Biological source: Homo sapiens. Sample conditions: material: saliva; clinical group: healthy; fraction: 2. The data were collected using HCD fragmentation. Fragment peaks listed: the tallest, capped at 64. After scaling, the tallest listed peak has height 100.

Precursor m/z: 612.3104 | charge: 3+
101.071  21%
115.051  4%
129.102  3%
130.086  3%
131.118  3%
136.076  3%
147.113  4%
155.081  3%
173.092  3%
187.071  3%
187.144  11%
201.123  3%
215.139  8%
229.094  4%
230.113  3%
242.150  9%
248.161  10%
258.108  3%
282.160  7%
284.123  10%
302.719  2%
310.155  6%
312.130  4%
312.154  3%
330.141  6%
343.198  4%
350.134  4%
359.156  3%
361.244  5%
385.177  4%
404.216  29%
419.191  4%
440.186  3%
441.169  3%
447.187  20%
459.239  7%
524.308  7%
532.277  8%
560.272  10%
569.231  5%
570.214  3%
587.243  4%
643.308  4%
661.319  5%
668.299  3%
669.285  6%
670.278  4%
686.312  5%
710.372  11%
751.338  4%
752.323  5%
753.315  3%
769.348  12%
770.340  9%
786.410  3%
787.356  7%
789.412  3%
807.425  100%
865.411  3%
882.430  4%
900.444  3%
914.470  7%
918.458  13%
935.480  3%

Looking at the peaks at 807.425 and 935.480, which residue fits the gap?
Gap of 128.055 observed, consistent with residue mass 128.059 for glutamine (Q).

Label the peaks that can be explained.
147.113 y1 +K, 248.161 y2 +T, 361.244 y3 +I, 524.308 y4 +Y, 710.372 y6 +GE, 807.425 y7 +P, 404.216 y7++, 935.480 y8 +Q, 115.051 b2 +GG, 229.094 b3 +N, 330.141 b4 +T, 587.243 b6 +QE, 686.312 b7 +V, 787.356 b8 +T, 900.444 b9 +L, 129.102 y1-H2O, 130.086 y1-NH3, 789.412 y7-H2O, 918.458 y8-NH3, 459.239 y8-H2O++, 312.130 b4-H2O, 440.186 b5-H2O, 441.169 b5-NH3, 569.231 b6-H2O, 570.214 b6-NH3, 668.299 b7-H2O, 669.285 b7-NH3, 769.348 b8-H2O, 882.430 b9-H2O, 155.081 internal PG, 187.071 internal GE, 187.144 internal TL-CO, 201.123 internal VT, 215.139 internal TL, 230.113 internal TQ, 242.150 internal LQ, 258.108 internal QE, 284.123 internal PGE, 343.198 internal TLQ, 350.134 internal GEY, 359.156 internal TQE, 447.187 internal PGEY, 560.272 internal PGEYI, 661.319 internal PGEYIT, 101.071 imm Q, 136.076 imm Y

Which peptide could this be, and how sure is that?
  GGNTQEVTLQPGEYITK (prob. 99%)

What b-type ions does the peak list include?
b2, b3, b4, b6, b7, b8 and b9.

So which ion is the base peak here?
Identity of m/z 807.425: y7 - the last 7 residues (PGEYITK), charge 1+.

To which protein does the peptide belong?
Pancreatic adenocarcinoma up-regulated factor (ZG16B, Q96DA0), residues 69 to 85.